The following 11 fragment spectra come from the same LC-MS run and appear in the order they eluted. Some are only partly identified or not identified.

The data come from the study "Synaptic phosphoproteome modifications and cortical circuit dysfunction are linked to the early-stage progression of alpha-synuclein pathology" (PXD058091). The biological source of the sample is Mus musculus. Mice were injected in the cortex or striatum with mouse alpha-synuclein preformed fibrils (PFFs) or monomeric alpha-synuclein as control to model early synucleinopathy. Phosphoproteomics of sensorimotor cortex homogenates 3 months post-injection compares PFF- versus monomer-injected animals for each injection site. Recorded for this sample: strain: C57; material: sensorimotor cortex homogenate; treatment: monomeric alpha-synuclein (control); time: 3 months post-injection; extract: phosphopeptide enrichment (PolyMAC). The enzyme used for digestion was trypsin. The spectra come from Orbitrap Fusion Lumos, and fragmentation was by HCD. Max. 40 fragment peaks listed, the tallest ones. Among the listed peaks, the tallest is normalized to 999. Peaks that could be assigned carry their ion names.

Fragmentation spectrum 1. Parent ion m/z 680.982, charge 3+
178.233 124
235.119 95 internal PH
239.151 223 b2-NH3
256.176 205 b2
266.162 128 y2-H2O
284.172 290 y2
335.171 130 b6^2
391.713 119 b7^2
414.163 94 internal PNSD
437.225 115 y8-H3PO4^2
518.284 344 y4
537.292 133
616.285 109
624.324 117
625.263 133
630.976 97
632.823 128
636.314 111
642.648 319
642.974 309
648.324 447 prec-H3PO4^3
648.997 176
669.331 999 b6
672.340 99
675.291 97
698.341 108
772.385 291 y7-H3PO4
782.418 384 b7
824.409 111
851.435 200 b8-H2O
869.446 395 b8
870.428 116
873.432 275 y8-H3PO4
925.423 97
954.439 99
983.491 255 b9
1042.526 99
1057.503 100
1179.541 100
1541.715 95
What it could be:
#1 VRPNSDLSNSTGQS(ph)PHHK, probability 98%
Theoretical neutral mass: 2039.9174 Da; Cleavages seen: 7 of 17; Order taken from the database: V1-R2, P3-D6, S10-S14, P15-H16, H17-K18

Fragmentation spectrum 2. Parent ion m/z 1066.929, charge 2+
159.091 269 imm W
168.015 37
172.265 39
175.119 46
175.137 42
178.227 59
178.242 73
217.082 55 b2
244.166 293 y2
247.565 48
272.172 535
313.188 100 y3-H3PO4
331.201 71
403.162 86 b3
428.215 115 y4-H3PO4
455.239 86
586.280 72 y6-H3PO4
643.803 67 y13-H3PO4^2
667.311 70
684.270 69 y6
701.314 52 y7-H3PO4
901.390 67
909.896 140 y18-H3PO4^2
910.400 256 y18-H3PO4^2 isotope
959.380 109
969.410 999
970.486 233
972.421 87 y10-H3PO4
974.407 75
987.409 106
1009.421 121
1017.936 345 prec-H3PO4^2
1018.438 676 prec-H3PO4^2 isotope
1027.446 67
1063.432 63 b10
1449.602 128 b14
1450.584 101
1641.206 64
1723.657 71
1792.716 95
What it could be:
#1 TDWSSGDASRPSSDSADS(ph)PK, probability 55%
#2 TDWSSGDASRPSSDS(ph)ADSPK, probability 35%

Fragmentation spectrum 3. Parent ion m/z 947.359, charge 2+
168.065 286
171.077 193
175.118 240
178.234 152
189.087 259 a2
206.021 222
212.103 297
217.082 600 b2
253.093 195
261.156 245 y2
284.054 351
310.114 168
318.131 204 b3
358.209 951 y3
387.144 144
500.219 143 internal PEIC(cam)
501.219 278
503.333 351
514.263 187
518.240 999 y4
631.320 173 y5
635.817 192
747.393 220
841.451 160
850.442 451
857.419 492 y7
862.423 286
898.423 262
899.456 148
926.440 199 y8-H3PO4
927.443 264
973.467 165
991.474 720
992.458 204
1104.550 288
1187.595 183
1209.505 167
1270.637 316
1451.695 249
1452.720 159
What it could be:
#1 SETSS(ph)NPSS(ph)PEIC(cam)PNK, probability 45%
#2 SETSSNPS(ph)S(ph)PEIC(cam)PNK, probability 25%
#3 SETS(ph)SNPSS(ph)PEIC(cam)PNK, probability 20%

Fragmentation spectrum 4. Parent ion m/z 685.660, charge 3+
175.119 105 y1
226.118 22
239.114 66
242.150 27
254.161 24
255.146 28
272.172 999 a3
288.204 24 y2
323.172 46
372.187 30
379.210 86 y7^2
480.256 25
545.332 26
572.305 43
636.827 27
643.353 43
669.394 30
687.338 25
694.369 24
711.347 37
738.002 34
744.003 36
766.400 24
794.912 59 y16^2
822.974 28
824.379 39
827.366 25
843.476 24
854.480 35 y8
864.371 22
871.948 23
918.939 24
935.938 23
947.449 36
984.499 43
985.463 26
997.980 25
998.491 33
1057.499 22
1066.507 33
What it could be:
#1 GNKS(ph)PSPPPDGSPAATPEIR, probability 40%
#2 GNKSPSPPPDGS(ph)PAATPEIR, probability 30%
#3 GNKSPS(ph)PPPDGSPAATPEIR, probability 15%

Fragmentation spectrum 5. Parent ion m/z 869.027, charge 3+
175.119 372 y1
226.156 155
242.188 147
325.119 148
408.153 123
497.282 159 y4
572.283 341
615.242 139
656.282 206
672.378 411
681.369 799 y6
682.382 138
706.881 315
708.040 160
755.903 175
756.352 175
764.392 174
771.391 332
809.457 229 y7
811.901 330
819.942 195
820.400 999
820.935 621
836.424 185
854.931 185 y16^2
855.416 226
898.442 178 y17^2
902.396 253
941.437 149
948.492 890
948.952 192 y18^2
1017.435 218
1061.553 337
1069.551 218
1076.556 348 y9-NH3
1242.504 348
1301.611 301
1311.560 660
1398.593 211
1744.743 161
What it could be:
#1 S(ph)TSS(ph)GETSSGLDADGHFKPSPQPR, probability 25%
#2 S(ph)TS(ph)SGETSSGLDADGHFKPSPQPR, probability 25%
#3 S(ph)T(ph)SSGETSSGLDADGHFKPSPQPR, probability 15%
#4 STS(ph)S(ph)GETSSGLDADGHFKPSPQPR, probability 10%

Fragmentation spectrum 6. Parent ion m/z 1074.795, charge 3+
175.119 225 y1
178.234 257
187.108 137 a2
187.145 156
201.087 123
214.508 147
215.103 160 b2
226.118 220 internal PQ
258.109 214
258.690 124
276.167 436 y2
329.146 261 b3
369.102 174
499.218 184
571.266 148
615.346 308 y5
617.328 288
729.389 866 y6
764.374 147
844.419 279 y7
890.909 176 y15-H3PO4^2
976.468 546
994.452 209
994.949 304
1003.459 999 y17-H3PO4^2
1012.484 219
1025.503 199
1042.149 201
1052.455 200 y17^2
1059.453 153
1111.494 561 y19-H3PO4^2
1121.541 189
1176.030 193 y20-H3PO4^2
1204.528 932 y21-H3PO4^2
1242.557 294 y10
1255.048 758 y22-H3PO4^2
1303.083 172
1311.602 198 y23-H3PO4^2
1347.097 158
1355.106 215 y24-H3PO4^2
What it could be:
#1 VDNSSLTGESEPQTRS(ph)PDC(cam)THDNPLETR, probability 80%
#2 VDNSSLTGESEPQT(ph)RSPDC(cam)THDNPLETR, probability 15%

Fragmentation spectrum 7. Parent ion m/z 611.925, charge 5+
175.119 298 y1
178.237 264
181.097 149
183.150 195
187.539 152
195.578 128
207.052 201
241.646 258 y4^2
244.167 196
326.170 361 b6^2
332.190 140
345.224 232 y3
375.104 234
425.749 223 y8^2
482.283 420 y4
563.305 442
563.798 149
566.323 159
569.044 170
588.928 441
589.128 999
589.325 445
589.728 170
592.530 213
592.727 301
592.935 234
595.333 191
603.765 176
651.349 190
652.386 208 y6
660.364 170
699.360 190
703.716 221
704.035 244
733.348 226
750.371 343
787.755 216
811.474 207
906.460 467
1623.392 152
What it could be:
#1 RAHSAQIAKPIRPGHY(ph)PASSPTAVHAVR, probability 55%

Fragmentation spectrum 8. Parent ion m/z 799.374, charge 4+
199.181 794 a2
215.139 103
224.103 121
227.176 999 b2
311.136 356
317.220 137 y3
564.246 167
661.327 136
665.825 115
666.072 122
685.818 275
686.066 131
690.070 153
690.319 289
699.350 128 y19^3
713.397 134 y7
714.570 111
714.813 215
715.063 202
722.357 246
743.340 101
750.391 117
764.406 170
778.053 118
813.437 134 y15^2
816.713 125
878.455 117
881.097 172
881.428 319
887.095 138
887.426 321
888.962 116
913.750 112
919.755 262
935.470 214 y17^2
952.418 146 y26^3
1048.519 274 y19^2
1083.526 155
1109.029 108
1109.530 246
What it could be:
#1 LLLPGSS(ph)PSS(ph)PEDEVKDREGEVTASHGLK, probability 45%
#2 LLLPGS(ph)S(ph)PSSPEDEVKDREGEVTASHGLK, probability 10%
#3 LLLPGS(ph)SPSS(ph)PEDEVKDREGEVTASHGLK, probability 10%
#4 LLLPGSS(ph)PS(ph)SPEDEVKDREGEVTASHGLK, probability 10%

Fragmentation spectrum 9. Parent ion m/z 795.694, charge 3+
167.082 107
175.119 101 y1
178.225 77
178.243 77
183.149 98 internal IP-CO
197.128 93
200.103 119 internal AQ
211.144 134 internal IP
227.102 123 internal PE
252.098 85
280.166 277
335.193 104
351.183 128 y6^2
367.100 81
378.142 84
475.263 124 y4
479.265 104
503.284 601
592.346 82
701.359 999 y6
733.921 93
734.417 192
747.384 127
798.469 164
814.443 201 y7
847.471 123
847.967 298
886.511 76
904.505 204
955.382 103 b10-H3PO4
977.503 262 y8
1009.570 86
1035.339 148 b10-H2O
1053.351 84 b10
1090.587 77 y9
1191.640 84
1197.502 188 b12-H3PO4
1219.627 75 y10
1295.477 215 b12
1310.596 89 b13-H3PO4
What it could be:
#1 HS(ph)SATESADSIEIYIPEAQTR, probability 30%
#2 HSSATES(ph)ADSIEIYIPEAQTR, probability 20%
#3 HSS(ph)ATESADSIEIYIPEAQTR, probability 20%
#4 HSSAT(ph)ESADSIEIYIPEAQTR, probability 15%

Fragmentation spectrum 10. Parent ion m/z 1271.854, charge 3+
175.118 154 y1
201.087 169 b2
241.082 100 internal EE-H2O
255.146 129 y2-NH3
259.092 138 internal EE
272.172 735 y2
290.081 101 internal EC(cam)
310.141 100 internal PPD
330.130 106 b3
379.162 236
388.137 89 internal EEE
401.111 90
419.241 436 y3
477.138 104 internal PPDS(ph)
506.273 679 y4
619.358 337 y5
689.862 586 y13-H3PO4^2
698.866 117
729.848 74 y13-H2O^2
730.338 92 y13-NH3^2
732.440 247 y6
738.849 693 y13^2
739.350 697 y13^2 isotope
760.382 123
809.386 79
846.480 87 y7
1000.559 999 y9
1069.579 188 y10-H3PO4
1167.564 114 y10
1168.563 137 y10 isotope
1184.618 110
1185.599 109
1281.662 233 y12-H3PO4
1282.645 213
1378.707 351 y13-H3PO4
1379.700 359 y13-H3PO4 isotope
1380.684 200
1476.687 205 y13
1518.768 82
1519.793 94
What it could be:
#1 AEEEEC(cam)ENDGVGGSLLC(cam)S(ph)YGTPPDS(ph)PGNLLSFPR, probability 40%
#2 AEEEEC(cam)ENDGVGGS(ph)LLC(cam)SYGTPPDS(ph)PGNLLSFPR, probability 20%
#3 AEEEEC(cam)ENDGVGGSLLC(cam)SY(ph)GTPPDS(ph)PGNLLSFPR, probability 20%

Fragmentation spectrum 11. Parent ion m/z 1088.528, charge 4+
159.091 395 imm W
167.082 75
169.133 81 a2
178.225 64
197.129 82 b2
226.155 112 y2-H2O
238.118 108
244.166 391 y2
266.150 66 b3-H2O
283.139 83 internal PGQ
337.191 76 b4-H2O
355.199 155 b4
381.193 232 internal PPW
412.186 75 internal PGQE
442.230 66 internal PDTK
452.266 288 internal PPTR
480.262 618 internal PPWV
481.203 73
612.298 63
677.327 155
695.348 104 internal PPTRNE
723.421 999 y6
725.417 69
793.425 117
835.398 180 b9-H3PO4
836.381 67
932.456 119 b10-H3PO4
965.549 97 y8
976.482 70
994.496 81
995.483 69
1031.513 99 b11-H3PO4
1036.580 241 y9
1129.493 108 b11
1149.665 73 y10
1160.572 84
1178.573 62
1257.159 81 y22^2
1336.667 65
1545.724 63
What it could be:
#1 VPSAPGQES(ph)PVPDTKST(ph)PPTRNEPTTPSWLAEIPPWVPK, probability 25%
#2 VPSAPGQES(ph)PVPDTKS(ph)TPPTRNEPTTPSWLAEIPPWVPK, probability 10%
#3 VPSAPGQES(ph)PVPDTKSTPPTRNEPTT(ph)PSWLAEIPPWVPK, probability 10%
#4 VPSAPGQESPVPDTKST(ph)PPTRNEPTT(ph)PSWLAEIPPWVPK, probability 5%